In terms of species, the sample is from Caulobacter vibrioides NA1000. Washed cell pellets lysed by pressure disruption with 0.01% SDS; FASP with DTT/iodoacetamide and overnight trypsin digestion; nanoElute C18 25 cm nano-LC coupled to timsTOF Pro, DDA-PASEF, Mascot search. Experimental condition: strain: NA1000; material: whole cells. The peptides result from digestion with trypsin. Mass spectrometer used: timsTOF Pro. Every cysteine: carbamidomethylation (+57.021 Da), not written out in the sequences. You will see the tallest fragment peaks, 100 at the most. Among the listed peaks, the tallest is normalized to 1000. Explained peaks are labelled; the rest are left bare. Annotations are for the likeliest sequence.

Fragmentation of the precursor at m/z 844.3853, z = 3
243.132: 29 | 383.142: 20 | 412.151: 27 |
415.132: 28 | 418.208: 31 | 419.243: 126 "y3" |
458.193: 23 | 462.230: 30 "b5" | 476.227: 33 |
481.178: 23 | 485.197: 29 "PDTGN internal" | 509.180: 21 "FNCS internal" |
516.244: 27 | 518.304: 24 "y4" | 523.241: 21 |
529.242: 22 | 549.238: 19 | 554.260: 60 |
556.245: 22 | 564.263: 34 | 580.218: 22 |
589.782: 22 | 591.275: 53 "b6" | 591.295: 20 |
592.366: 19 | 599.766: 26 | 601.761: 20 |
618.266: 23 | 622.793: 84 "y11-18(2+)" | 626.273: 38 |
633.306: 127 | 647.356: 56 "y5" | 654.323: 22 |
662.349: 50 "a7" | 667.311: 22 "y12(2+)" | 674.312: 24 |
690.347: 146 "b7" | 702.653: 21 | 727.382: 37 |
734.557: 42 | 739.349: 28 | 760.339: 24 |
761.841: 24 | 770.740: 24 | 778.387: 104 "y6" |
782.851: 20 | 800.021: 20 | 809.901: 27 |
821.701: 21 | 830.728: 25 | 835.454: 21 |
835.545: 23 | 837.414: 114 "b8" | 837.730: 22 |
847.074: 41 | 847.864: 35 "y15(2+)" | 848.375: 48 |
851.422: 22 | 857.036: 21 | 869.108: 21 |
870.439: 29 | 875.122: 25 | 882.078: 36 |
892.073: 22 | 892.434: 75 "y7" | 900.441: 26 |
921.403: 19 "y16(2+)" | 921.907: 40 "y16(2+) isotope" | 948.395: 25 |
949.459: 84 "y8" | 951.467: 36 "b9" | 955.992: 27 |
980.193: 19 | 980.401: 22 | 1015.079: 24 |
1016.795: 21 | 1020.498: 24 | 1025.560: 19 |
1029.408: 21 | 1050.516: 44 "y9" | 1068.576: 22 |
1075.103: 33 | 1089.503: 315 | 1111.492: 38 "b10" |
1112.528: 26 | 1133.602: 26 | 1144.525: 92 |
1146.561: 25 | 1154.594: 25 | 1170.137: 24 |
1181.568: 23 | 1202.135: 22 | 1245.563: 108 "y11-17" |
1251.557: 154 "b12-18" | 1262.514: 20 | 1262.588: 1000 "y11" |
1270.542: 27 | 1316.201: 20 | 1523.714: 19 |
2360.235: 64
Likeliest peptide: VGFASEVFNCSAPDTGNMEVLMR
Conf.: 0.99
Calculated monoisotopic mass: 2530.1291 Da
Mass error: +2.0 ppm
Share of listed intensity explained: 51%
Bond coverage: 15 of 22
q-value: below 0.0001
Protein: Acyl-CoA dehydrogenase (CCNA_00726, A0A0H3C5E8)
Protein positions: 101-123
Protein's organism: Caulobacter vibrioides
Measured neutral mass: 2530.134 Da
Order not shown by the fragments: V1-S5, P13-D14, L21-R23